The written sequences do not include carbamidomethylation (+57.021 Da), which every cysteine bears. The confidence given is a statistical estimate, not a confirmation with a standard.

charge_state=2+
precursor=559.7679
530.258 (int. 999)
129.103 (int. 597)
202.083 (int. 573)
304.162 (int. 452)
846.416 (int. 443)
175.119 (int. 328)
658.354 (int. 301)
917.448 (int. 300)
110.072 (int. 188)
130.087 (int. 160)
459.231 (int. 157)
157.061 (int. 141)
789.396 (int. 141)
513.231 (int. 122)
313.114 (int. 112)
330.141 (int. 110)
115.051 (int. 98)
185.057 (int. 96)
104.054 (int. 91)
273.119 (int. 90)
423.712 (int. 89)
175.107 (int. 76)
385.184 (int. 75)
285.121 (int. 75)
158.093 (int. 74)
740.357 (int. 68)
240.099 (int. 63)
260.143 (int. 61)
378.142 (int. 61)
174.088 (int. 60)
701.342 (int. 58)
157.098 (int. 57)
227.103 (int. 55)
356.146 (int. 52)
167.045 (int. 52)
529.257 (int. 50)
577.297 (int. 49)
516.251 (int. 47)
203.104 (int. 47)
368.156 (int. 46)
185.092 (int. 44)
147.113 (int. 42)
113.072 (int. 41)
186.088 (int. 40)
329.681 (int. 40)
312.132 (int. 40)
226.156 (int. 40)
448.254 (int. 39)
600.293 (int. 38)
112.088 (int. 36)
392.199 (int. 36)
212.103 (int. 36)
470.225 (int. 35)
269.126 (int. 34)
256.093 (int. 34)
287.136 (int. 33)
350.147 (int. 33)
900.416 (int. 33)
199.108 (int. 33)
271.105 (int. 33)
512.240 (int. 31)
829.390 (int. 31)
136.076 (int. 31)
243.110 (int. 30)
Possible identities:
#1 SNAGPSMAVER - 0.75
Precursor neutral mass: 1117.521 Da
Assigned peaks:
175.119  y1 +R
304.162  y2 +E
789.396  y7
846.416  y8 +G
423.712  y8²⁺
917.448  y9 +A
459.231  y9²⁺
516.251  y10²⁺ +N
202.083  b2 +SN
273.119  b3 +A
330.141  b4 +G
158.093  y1-NH3
287.136  y2-NH3
829.390  y8-NH3
900.416  y9-NH3
185.057  b2-NH3
256.093  b3-NH3
312.132  b4-H2O
313.114  b4-NH3
174.088  a2
157.098  int PS-CO
185.092  int PS
186.088  int NA
243.110  int NAG
104.054  imm M
112.088  imm R-NH3

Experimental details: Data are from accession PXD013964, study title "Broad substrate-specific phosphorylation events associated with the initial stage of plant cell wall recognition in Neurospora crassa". Organism: Neurospora crassa. The sample: strain: FGSC 2489; genotype: wild type; medium: Vogel's salts, pre-grown on 2% sucrose; treatment: cellobiose; dose: 0.5%; time: 2 minute. Digest: trypsin. The measurements were made on Q Exactive.